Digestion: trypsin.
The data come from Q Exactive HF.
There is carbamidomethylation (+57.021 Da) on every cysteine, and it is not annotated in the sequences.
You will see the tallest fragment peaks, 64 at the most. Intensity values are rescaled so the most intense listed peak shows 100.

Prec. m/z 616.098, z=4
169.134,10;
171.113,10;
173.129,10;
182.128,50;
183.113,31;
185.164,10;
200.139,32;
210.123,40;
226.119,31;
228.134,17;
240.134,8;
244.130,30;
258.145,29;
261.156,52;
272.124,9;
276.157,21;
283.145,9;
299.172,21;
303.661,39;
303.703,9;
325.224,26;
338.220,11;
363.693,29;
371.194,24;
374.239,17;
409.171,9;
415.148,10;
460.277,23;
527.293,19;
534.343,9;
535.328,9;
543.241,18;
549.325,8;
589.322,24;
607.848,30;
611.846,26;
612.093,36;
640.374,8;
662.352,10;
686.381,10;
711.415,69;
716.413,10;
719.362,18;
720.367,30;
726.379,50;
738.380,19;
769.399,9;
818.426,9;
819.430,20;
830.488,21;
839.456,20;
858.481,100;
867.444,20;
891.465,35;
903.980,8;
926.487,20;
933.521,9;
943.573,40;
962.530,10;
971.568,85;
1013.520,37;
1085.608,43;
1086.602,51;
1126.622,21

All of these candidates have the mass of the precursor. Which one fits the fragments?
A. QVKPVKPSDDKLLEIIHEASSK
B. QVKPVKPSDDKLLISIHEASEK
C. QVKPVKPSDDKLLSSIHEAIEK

Candidate C. Looking at matched b and y ions, we get 5 for A, 6 for B and 12 for C.

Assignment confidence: very high
Peak annotations:
a2: 200.139
b2-18: 210.123
b2: 228.134
y2-18: 258.145
y2: 276.157
int(VKP): 325.224
b3-18: 338.220
y6^2: 363.693
int(PSDD): 415.148
y4: 460.277
y19^4: 527.293
b5-18: 534.343
b5-17: 535.328
int(PSDDK): 543.241
y5: 589.322
b11^2: 611.846
b13-17^2: 716.413
y6: 726.379
y7: 839.456
y16^2: 891.465
y8: 926.487
b9-17: 962.530
y9: 1013.520
y10: 1126.622